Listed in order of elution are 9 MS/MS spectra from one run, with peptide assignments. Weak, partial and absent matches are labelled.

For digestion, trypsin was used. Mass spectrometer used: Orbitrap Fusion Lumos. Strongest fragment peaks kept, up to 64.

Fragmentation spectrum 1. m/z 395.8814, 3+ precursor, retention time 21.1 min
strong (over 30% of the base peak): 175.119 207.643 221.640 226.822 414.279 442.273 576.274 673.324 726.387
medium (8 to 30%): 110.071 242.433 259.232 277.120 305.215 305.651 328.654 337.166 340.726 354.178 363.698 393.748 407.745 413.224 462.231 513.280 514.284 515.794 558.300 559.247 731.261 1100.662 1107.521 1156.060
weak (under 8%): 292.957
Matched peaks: 175.119 [y(1) +R], 462.231 [y(4) +TGT(fo)], 576.274 [y(5) +N], 673.324 [y(6) +P], 337.166 [y(6)(2+)], 442.273 [b(1) +(tmtpro)-H], 221.640 [b(1)(2+)], 559.247 [y(5)-17], 328.654 [y(6)-17(2+)], 414.279 [a(1)], 110.071 [immonium H], 305.215 [whole tag]
Proposed sequence: (tmtpro)-HAPNTGT(fo)R
Match probability: 60%
Runners-up: (tmtpro)-HAPNT(fo)GTR (30%)
The fragments leave the site open.

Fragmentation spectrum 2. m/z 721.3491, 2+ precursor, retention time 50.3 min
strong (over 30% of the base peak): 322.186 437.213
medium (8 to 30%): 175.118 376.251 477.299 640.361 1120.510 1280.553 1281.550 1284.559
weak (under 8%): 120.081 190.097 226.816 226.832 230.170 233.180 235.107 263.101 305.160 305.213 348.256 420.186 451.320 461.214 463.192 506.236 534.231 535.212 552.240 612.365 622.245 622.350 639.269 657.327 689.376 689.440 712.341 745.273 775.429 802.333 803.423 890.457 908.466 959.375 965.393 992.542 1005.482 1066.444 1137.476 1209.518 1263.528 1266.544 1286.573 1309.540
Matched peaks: 175.118 [y(1) +R], 322.186 [y(2) +F], 437.213 [y(3) +D], 552.240 [y(4) +N(deam)], 639.269 [y(5) +S], 802.333 [y(6) +Y], 965.393 [y(7) +Y], 1066.444 [y(8) +T], 376.251 [b(1) +(tmtpro)-A], 477.299 [b(2) +T], 640.361 [b(3) +Y], 803.423 [b(4) +Y], 890.457 [b(5) +S], 1005.482 [b(6) +N(deam)], 1120.510 [b(7) +D], 305.160 [y(2)-17], 420.186 [y(3)-17], 534.231 [y(4)-18], 535.212 [y(4)-17], 622.245 [y(5)-17], 622.350 [b(3)-18], 348.256 [a(1)], 612.365 [a(3)], 775.429 [a(4)], 712.341 [parent-18(2+)], 235.107 [DF-28 internal], 263.101 [DF internal], 120.081 [immonium F], 305.213 [whole tag]
Proposed sequence: (tmtpro)-ATYYSN(deam)DFR
Match probability: 99%
PTMs: a TMTpro tag on the N-terminus and deamidation on N6
Formula: C59[13C]7H93N13[15N]2O21
Order taken from the database: none

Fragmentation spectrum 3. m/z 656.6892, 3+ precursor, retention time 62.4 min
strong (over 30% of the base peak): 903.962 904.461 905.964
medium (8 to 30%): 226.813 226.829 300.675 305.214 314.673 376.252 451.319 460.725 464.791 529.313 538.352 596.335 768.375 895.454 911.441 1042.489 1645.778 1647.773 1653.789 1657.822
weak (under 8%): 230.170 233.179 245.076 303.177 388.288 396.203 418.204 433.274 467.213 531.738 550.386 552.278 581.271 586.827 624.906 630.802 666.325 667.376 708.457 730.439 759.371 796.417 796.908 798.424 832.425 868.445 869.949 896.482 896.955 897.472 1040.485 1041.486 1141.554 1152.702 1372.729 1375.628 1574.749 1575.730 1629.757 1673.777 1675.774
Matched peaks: none
Proposed sequence: unknown

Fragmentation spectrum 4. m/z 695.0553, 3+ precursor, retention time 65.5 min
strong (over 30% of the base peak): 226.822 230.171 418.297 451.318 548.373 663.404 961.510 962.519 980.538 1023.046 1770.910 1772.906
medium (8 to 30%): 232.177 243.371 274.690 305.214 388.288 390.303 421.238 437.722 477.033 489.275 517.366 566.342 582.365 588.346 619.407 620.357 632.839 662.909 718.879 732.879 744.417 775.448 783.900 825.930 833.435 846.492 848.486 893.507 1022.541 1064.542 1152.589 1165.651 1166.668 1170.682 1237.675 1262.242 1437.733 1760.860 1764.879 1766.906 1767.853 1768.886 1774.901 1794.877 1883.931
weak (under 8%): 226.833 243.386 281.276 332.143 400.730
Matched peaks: 451.318 [y(1) +K(tmtpro)], 548.373 [y(2) +P], 274.690 [y(2)(2+)], 619.407 [y(3) +A], 421.238 [y(5)(2+) +AE(na)], 1237.675 [y(9)], 1437.733 [y(11) +EA], 783.900 [y(12)(2+) +E], 833.435 [y(13)(2+) +V], 418.297 [b(1) +(tmtpro)-L], 517.366 [b(2) +V], 775.448 [b(4) +EE], 846.492 [b(5) +A], 390.303 [a(1)], 305.214 [whole tag]
Proposed sequence: (tmtpro)-LVEEAPAVEAEAPK(tmtpro) + a sodium ion in place of a proton (+21.982 Da) (site open)
Match probability: 90%
Organism: Bdellovibrio bacteriovorus

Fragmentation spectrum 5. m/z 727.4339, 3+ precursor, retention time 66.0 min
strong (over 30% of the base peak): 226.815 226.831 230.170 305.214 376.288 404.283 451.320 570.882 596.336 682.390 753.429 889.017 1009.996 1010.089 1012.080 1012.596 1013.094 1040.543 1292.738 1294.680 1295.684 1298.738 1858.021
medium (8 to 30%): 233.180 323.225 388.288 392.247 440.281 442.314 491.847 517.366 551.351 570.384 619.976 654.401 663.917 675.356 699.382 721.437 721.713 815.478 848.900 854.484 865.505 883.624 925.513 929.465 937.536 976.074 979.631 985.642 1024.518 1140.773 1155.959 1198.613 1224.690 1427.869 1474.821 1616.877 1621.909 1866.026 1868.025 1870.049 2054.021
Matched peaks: 451.320 [y(1) +K(tmtpro)], 883.624 [y(2) +K(tmtpro)], 442.314 [y(2)(2+)], 491.847 [y(3)(2+) +V], 1140.773 [y(5) +GT], 570.882 [y(5)(2+)], 663.917 [y(7)(2+) +AN(deam)], 1427.869 [y(8) +T], 815.478 [y(10)(2+) +MA], 889.017 [y(11)(2+) +F], 404.283 [b(1) +(tmtpro)-V], 551.351 [b(2) +F], 682.390 [b(3) +M], 753.429 [b(4) +A], 854.484 [b(5) +T], 925.513 [b(6) +A], 1040.543 [b(7) +N(deam)], 1198.613 [b(9) +GT], 865.505 [b(11)(2+) +VK(tmtpro)], 376.288 [a(1)], 654.401 [a(3)], 721.437 [parent-18(3+)], 305.214 [whole tag]
Proposed sequence: (tmtpro)-VFMATAN(deam)GTVK(tmtpro)K(tmtpro)
Match probability: 99%
PTMs: a TMTpro tag on the N-terminus, deamidation on N7, a TMTpro tag on K11 and a TMTpro tag on K12
Formula: C80[13C]21H169N17[15N]6O26S
Order taken from the database: G8-T9

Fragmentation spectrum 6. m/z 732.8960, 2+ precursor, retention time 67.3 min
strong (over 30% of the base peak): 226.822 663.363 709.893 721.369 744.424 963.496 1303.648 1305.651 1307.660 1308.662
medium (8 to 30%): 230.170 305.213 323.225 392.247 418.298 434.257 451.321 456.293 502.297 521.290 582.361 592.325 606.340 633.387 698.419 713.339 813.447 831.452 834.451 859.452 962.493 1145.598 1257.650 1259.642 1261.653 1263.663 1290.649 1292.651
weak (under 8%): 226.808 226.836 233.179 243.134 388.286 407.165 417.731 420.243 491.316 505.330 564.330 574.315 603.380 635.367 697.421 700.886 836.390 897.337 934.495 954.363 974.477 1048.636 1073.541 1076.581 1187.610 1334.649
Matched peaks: 502.297 [y(4)], 744.424 [y(6) +LE], 859.452 [y(7) +D], 974.477 [y(8) +D], 1073.541 [y(9) +V], 392.247 [b(1) +(tmtpro)-S], 491.316 [b(2) +V], 606.340 [b(3) +D], 721.369 [b(4) +D], 834.451 [b(5) +L], 963.496 [b(6) +E], 1076.581 [b(7) +L], 305.213 [whole tag]
Proposed sequence: (tmtpro)-SVDDLELS(fo)VR
Match probability: 75%
Runners-up: something else (25%)

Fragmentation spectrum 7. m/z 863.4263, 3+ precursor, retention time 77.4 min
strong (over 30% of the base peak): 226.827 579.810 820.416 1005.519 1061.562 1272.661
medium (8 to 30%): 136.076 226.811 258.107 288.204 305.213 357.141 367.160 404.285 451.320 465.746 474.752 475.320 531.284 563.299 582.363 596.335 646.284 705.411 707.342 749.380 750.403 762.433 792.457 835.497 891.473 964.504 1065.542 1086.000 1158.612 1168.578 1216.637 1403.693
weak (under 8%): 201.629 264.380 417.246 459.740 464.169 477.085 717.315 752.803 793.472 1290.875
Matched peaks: 288.204 [y(2) +IR], 417.246 [y(3) +E], 792.457 [y(6) +LYV], 964.504 [y(8) +GD], 1061.562 [y(9) +P], 531.284 [y(9)(2+)], 1158.612 [y(10) +P], 579.810 [y(10)(2+)], 1272.661 [y(12) +GG], 404.285 [b(1) +(tmtpro)-V], 475.320 [b(2) +A], 705.411 [b(4) +TE], 762.433 [b(5) +G], 891.473 [b(6) +E], 1005.519 [b(8) +GG], 1168.578 [b(9) +Y], 367.160 [PPGD internal], 136.076 [immonium Y], 305.213 [whole tag]
Proposed sequence: (tmtpro)-VATEGEGGYM(ox)GGPPGDLYVEIR at M+1
Match probability: 99%
PTMs: a TMTpro tag on the N-terminus and oxidation on M10
Formula: C107[13C]7H176N26[15N]2O38S
Organism: Bdellovibrio bacteriovorus
Order taken from the database: T3-E4, G15-D16, L17-V19, I21-R22

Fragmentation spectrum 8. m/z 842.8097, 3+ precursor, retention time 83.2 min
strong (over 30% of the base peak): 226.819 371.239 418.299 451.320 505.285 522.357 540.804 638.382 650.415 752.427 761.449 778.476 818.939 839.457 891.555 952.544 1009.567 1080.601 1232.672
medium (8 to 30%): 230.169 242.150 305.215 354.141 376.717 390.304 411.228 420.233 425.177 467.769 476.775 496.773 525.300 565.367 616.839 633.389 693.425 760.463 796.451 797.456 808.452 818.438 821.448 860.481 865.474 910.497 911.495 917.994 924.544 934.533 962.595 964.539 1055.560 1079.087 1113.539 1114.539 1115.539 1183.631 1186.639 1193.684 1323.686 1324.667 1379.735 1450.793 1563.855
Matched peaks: none
Proposed sequence: no peptide assigned

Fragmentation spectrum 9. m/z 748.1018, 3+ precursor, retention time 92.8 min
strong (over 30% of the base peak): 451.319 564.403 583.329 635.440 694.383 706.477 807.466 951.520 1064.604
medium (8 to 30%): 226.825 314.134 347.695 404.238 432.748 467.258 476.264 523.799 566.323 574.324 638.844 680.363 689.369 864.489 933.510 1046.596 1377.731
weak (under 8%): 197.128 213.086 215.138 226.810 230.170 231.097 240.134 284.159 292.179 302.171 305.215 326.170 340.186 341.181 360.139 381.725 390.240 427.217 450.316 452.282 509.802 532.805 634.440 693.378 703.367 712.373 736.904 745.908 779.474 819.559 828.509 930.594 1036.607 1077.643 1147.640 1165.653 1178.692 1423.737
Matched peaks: 451.319 [y(1) +K(tmtpro)], 564.403 [y(2) +I], 635.440 [y(3) +A], 706.477 [y(4) +A], 819.559 [y(5) +L], 1077.643 [y(7) +ET(fo)], 1178.692 [y(8) +T], 452.282 [b(1) +(tmtpro)-F], 566.323 [b(2) +N], 694.383 [b(3) +Q], 807.466 [b(4) +I], 864.489 [b(5) +G], 951.520 [b(6) +S], 1064.604 [b(7) +L], 1165.653 [b(8) +T], 1423.737 [b(10) +ET(fo)], 930.594 [y(6)-18], 933.510 [b(6)-18], 1046.596 [b(7)-18], 1147.640 [b(8)-18], 779.474 [a(4)], 1036.607 [a(7)], 197.128 [LT-18 internal], 213.086 [TE-18 internal], 215.138 [LT internal], 231.097 [TE internal], 284.159 [SLT-18 internal], 302.171 [SLT internal], 360.139 [TET(fo) internal], 305.215 [whole tag]
Proposed sequence: (tmtpro)-FNQIGSLTET(fo)LAAIK(tmtpro)
Match probability: 90%
PTMs: a TMTpro tag on the N-terminus, formylation on T10 and a TMTpro tag on K15
Formula: C89[13C]14H170N20[15N]4O30
Order taken from the database: E9-T10